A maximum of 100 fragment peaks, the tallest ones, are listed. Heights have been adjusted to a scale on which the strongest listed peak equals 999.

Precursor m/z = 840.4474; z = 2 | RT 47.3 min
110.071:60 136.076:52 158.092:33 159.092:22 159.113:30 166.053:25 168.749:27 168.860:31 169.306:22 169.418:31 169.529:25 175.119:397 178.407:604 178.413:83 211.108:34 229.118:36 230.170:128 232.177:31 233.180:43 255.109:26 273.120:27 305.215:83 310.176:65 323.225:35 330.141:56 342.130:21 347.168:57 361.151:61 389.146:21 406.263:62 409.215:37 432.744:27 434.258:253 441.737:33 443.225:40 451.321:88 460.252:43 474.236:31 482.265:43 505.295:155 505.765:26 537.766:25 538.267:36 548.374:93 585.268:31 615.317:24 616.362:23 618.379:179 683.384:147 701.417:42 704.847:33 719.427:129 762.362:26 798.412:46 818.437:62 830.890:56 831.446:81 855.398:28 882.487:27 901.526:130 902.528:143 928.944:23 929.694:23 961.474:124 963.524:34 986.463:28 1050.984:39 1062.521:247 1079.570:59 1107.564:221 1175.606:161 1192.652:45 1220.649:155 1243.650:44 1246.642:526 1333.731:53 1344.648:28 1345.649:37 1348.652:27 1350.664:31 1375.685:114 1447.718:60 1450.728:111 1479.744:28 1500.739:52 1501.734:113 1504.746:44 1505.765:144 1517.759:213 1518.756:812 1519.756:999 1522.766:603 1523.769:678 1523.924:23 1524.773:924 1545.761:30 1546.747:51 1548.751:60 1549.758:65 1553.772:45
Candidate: unknown
Measured neutral mass: 1678.880 Da

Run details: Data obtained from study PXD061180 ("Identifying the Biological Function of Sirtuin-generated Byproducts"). Source species: Homo sapiens. Sample details: strain: HCT116; material: cell lysate; extract: soluble fraction after 48-58 °C heat gradient; multiplexed treatments: water control, O-acetyl-ADP-ribose, ADP-ribose, nicotinamide, NAD, AMP (1 mM each). Enzymatic digestion was performed using trypsin. Tandem mass spectra were obtained on Orbitrap Fusion Lumos by means of HCD fragmentation.